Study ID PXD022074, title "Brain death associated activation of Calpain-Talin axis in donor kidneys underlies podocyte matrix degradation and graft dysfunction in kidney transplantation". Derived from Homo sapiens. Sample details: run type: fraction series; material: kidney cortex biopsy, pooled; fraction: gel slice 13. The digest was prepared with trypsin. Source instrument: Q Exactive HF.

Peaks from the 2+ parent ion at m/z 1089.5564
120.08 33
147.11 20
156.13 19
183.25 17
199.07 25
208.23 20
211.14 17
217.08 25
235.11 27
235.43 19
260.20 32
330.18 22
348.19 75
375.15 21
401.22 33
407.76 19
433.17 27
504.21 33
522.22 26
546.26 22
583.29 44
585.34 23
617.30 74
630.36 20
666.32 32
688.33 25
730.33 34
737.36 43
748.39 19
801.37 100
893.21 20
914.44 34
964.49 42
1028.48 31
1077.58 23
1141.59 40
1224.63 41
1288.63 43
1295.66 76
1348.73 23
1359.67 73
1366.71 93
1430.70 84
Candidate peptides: {"ASESFLLAAFLNLAM(+15.99)C(+57.02)YLK": "secure, 99%"}
Elemental formula: C100H156N22O28S2 | Mass error: +3.7 ppm | Explained intensity: 67% | Bonds covered: 13 of 18 | Species: Homo sapiens | Measured neutral mass: 2177.098 Da | Order not shown by the fragments: A1-S4, C16-Y17
Annotated peaks: y1 147.11; y2 260.20; y4 583.29; y5 730.33; y6 801.37; y7 914.44; y8 1028.48; y9 1141.59; y10 1288.63; y11 1359.67; y12 1430.70; b4 375.15; b5 522.22; b7 748.39; y6-CH4SO 737.36; y12-CH4SO 1366.71; b5-H2O 504.21; b6-H2O 617.30; int. SE-H2O 199.07; int. SE 217.08; int. SF 235.11; int. SFL-H2O 330.18; int. SFL 348.19; F immonium 120.08